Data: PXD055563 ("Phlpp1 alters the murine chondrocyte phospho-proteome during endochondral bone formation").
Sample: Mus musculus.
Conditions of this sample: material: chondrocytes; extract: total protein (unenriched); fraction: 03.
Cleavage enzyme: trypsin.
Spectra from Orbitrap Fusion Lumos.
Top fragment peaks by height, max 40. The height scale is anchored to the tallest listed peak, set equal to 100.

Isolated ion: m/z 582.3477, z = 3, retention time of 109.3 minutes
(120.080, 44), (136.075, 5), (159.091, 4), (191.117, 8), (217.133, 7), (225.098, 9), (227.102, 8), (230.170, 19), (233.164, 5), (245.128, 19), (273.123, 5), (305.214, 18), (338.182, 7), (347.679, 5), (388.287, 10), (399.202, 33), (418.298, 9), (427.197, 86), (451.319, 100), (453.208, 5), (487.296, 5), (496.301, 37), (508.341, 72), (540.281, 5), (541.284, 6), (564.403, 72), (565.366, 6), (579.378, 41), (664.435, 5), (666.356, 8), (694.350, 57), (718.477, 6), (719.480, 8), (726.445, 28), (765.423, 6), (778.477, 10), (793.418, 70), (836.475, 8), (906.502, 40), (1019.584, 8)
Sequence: SHIDQLVLIFAGK(tmtpro)
Match probability: 99%
Not ruled out: n/a
Modifications: a TMTpro tag on K13 | Chemical formula: C75[13C]7H134N18[15N]2O21 | Backbone bonds with an ion: 10 of 12 | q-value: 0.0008 | Protein match: Ubiquilin-1 (Ubqln1, Q8R317) | Taxon: Mus musculus | Neutral mass: 1744.021 Da
Fragment assignments:
120.08,imm(F)
225.10,b2
305.21,cleaved tag
338.18,b3
347.68,b6^2+
451.32,y1
453.21,b4
508.34,y2
579.38,y3
666.36,a6
694.35,b6
726.45,y4
765.42,a7
793.42,b7
906.50,b8
1019.58,b9